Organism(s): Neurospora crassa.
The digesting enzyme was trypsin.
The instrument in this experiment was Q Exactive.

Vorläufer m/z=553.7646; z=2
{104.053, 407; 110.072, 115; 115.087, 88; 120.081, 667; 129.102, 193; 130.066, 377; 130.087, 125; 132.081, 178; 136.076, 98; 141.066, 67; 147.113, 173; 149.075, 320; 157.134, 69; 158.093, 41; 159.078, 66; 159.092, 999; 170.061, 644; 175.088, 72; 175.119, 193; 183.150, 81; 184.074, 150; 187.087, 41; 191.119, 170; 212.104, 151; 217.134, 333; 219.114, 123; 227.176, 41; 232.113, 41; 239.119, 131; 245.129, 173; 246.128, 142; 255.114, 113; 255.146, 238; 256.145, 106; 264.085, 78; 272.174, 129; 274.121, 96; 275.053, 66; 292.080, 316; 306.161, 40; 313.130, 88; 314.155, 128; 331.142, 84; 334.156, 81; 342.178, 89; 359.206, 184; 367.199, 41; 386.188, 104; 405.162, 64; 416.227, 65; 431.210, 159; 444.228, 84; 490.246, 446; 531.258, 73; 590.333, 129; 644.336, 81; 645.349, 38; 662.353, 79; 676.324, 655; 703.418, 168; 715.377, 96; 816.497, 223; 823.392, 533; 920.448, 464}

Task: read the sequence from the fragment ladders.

Precursor m/z 553.7646, charge 2+, neutral mass 1105.515 Da.

We read the y series from the C-terminus, starting from water plus a proton (19.018):
y1 175.119: +156.101 = R
y2 272.174: +97.055 = P
y3 359.206: +87.032 = S
y4 490.246: +131.040 = M
y5 676.324: +186.078 = W
y6 823.392: +147.068 = F
y7 920.448: +97.056 = P
Final y -> MH+: 186.07 = W

So the match is WPFWMSPR, and its mass works out to 1105.517 Da.

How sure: 99%
Identified fragments:
Imm-M 104.05
Imm-F 120.08
y1-NH3 158.09
Imm-W 159.09
y1 175.12
internal PF-CO 217.13
internal PF 245.13
y2-NH3 255.15
a2 256.15
y2 272.17
internal FW-CO 306.16
internal FW 334.16
y3-NH3 342.18
y3 359.21
internal WMS 405.16
b3 431.21
y4 490.25
y5 676.32
y6 823.39
y7 920.45